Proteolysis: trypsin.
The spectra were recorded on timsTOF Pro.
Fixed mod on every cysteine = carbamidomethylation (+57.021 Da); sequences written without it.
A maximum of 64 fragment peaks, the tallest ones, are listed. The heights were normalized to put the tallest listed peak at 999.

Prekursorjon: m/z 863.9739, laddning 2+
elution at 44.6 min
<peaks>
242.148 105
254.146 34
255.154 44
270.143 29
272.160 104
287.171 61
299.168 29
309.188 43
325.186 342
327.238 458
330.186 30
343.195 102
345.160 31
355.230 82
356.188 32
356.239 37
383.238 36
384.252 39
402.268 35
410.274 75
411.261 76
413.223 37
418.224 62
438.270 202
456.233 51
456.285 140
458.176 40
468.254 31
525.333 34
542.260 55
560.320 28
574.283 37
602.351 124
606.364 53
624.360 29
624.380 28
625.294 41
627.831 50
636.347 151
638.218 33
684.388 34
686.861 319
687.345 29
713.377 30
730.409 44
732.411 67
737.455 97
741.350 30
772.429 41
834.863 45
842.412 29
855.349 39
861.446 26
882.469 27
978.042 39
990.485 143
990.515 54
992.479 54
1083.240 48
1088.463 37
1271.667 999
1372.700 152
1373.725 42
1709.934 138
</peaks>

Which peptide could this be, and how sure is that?
IAGITPAIMEQALAQ[+0.9840]AK
Confidence: 95%

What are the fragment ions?
242.15  b3
270.14  internal TPA
272.16  internal GIT
327.24  a4
343.20  internal AGIT
355.23  b4
413.22  internal PAIM
418.22  y4
438.27  b5-H2O
456.29  b5
542.26  internal PAIME
602.35  y6
606.36  b7-H2O
624.38  b7
627.83  y12-NH3 2+
636.35  y12 2+
686.86  y13 2+
713.38  y7-NH3
730.41  y7
737.46  b8
842.41  y8-NH3
990.49  y9
1271.67  y12
1372.70  y13

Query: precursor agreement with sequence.
That is an error of -0.2 ppm, since the calculated m/z is 863.9740.

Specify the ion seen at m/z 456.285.
For m/z 456.285, the assignment is b5: the first 5 residues (IAGIT), charge 1+.

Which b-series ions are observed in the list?
b3, b4, b5, b7 and b8.

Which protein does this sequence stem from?
Polyribonucleotide nucleotidyltransferase (pnp, B8GWZ0), residues 513 to 529.